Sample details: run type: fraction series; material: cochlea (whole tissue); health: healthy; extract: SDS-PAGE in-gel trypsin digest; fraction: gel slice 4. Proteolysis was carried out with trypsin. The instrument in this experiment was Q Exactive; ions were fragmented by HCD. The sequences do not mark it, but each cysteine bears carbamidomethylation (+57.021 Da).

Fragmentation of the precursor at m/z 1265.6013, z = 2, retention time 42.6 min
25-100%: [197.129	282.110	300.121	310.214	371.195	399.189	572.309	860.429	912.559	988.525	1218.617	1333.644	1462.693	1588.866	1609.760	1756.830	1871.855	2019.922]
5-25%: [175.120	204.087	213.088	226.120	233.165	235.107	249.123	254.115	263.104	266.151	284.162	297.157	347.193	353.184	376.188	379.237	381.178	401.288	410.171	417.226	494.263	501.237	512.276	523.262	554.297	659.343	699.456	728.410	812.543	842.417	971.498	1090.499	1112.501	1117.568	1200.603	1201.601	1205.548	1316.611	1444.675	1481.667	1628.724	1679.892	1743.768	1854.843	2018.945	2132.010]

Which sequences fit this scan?
DSPVLFDFFEDTEPYRPQAEK, 98%

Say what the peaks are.
y3 (347.193), y5 (572.309), y6 (728.410), y8 (988.525), y9 (1117.568), y10 (1218.617), y11 (1333.644), y12 (1462.693), y13 (1609.760), y14 (1756.830), y15 (1871.855), y17 (2132.010), b3 (300.121), b4 (399.189), b5 (512.276), b6 (659.343), y5-H2O (554.297), y8-NH3 (971.498), y10-H2O (1200.603), y10-NH3 (1201.601), y11-NH3 (1316.611), y12-H2O (1444.675), y15-NH3 (1854.843), b3-H2O (282.110), b4-H2O (381.178), b5-H2O (494.263), a4 (371.195), internal-PV (197.129), internal-PQ (226.120), internal-FD-CO (235.107), internal-FD (263.104), internal-SPV-H2O (266.151), internal-SPV (284.162), internal-PQA (297.157), internal-PVL (310.214), internal-LFD (376.188), internal-FDF (410.171), internal-PYR (417.226), internal-LFDF (523.262)

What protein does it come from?
Histidine-rich glycoprotein (HRG, H0W2U2, Cavia porcellus), residues 145 to 165.